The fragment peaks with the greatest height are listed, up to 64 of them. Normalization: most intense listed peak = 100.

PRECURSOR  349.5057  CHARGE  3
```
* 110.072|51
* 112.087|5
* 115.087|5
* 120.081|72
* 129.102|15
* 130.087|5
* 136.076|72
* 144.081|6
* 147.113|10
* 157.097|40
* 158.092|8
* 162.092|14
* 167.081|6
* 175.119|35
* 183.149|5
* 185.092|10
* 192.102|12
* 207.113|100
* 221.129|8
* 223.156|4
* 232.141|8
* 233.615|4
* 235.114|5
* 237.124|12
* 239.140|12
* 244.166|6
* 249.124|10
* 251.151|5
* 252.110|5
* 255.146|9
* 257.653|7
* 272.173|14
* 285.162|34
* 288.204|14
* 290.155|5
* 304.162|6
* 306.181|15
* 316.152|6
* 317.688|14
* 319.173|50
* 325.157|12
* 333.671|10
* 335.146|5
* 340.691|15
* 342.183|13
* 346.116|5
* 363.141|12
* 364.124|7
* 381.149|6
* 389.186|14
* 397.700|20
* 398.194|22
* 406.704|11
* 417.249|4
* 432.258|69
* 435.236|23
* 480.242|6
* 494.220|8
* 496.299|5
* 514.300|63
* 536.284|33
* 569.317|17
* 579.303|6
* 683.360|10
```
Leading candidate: SFENHLSGR (very high)
Molecular formula: C44H67N15O15
Calculated monoisotopic mass: 1045.4941 Da
Precursor error: +1.1 ppm
Intensity explained: 50%
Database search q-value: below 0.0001
Organism: Bombyx mori
Observed mass: 1045.495 Da
Order taken from the database: none
Annotation:
207.113,a(2)
120.081,immonium F
432.258,y(4)
110.072,immonium H
319.173,y(3)
175.119,y(1)
285.162,y(5)++
398.194,y(7)-NH3++
397.700,y(7)-H2O++
569.317,y(5)
342.183,y(6)++
406.704,y(7)++
333.671,y(6)-NH3++
683.360,y(6)
158.092,y(1)-NH3
232.141,y(2)
480.242,y(8)++
112.087,immonium R-NH3
252.110,internal NH
251.151,internal HL
223.156,internal HL-CO

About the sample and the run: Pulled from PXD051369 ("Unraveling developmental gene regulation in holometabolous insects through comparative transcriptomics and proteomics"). The material is from Bombyx mori. Sample details: material: whole animal; time: pupa, day 3 post-pupation; stage: pupa. Digested with trypsin. The measurements used Orbitrap Exploris 480 as the mass spectrometer and HCD for fragmentation.